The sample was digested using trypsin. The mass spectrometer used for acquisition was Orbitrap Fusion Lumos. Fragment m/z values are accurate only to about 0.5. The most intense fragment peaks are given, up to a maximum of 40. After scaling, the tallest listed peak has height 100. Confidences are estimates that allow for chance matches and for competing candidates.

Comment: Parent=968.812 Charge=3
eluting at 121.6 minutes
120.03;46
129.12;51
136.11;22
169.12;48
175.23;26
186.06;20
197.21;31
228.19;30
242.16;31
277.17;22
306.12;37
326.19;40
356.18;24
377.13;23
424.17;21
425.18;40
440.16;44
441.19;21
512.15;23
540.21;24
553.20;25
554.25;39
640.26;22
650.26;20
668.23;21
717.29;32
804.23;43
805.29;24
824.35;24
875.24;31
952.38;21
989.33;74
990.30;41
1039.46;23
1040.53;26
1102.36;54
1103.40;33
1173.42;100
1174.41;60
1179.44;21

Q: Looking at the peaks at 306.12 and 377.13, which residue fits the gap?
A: Delta = 71.01; match: alanine (A) (residue mass 71.04).

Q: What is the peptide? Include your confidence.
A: TGFAYGAGVQINPVENIAINASYEYSR - 99%

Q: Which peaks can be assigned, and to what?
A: imm F = 120.03, imm Y = 136.11, y1+ = 175.23, b3+ = 306.12, b4+ = 377.13, y3+ = 425.18, a5+ = 512.15, b5+ = 540.21, y4+ = 554.25, a7+ = 640.26, b7-H2O+ = 650.26, b7+ = 668.23, y5+ = 717.29, y6+ = 804.23, y6+ M+1 = 805.29, b9+ = 824.35, y7+ = 875.24, b10+ = 952.38, y8+ = 989.33, y8+ M+1 = 990.30, y9+ = 1102.36, y9+ M+1 = 1103.40, y10+ = 1173.42, y10+ M+1 = 1174.41, b12+ = 1179.44

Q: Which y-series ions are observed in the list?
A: y1, y3, y4, y5, y6, y7, y8, y9 and y10.